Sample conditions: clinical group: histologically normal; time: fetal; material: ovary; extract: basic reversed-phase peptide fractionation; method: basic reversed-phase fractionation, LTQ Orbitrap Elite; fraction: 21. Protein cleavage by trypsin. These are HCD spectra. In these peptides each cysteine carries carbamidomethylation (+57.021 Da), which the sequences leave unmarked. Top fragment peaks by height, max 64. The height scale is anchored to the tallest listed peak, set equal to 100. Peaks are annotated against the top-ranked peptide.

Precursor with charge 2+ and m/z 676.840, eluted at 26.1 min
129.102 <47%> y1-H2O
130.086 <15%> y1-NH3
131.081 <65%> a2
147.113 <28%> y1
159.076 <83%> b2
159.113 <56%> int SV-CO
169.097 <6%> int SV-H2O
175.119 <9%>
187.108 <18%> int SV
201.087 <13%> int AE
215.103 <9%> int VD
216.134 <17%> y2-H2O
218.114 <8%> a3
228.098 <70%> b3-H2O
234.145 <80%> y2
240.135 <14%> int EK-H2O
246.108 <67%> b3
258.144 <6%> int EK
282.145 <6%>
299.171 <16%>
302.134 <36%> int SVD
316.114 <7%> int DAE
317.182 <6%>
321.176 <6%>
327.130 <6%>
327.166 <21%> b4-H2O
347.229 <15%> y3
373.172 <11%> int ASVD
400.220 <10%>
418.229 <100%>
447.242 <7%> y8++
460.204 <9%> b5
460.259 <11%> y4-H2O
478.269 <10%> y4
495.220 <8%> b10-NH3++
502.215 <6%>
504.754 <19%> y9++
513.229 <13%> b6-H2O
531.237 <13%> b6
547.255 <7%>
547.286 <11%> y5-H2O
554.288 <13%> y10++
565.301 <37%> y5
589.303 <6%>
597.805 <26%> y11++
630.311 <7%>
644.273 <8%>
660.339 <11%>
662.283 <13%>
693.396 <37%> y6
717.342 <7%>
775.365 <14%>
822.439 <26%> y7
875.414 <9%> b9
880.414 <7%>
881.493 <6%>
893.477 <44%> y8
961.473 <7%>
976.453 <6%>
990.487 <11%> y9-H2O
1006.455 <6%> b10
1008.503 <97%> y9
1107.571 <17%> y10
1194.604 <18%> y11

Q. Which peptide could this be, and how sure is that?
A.
  SASVDAEKSMLSK, probability 99%